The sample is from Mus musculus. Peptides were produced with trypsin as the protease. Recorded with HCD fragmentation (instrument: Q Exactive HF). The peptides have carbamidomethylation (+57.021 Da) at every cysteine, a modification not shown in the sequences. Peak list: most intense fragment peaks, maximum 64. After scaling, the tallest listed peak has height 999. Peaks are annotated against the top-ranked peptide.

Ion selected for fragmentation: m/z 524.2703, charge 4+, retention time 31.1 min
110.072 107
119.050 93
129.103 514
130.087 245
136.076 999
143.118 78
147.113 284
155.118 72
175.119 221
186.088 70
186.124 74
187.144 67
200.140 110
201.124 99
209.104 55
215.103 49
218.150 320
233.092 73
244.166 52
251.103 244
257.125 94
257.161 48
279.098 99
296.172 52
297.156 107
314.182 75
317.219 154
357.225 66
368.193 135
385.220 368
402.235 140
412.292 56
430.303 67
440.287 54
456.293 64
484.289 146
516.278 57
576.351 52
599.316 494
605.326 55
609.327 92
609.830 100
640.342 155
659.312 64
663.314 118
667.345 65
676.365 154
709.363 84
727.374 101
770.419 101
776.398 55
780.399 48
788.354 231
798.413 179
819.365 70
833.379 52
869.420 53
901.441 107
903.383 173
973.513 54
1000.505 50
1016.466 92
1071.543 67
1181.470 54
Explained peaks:
mz,ion
129.103,y1-H2O
130.087,y1-NH3
136.076,immonium Y
147.113,y1
186.088,int(GQ)
186.124,b2
200.140,y2-H2O
201.124,y2-NH3
215.103,int(VD)
218.150,y2
251.103,int(DY-CO)
257.125,int(GQA)
279.098,int(DY)
296.172,b3-H2O
297.156,b3-NH3
314.182,b3
317.219,y3
357.225,a4
368.193,b4-NH3
385.220,b4
412.292,y4-H2O
430.303,y4
456.293,a5
484.289,b5
599.316,b6
609.327,y11++
609.830,y11++ iso1
Suggested sequence: KGQAVDYDGSRTQEEIVAK [0.99]
Elemental formula: C88H144N26O33; Precursor error: +6.3 ppm; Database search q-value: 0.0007; Taxon: Mus musculus; Observed mass: 2093.052 Da; Residues the ladder does not order: K1-G2, Y7-D8, G9-E15